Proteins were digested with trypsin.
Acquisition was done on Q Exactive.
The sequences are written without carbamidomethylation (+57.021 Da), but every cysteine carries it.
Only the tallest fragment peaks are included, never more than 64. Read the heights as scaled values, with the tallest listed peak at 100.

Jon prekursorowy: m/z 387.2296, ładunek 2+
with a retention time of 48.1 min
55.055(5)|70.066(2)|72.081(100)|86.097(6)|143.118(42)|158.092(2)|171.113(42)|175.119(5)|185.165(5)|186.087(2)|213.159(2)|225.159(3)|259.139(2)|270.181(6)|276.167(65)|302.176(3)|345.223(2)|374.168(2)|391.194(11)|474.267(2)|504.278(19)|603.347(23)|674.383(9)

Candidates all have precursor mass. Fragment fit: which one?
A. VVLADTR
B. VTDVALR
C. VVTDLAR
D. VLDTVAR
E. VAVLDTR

Selected: E, VAVLDTR.

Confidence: 99%
Identified fragments:
  72.081 Imm-V
  86.097 Imm-L/I
  143.118 a2
  158.092 y1-NH3
  171.113 b2
  175.119 y1
  185.165 internal-VL-CO
  213.159 internal-VL
  259.139 y2-NH3
  270.181 b3
  276.167 y2
  302.176 y5++
  374.168 y3-NH3
  391.194 y3
  504.278 y4
  603.347 y5
  674.383 y6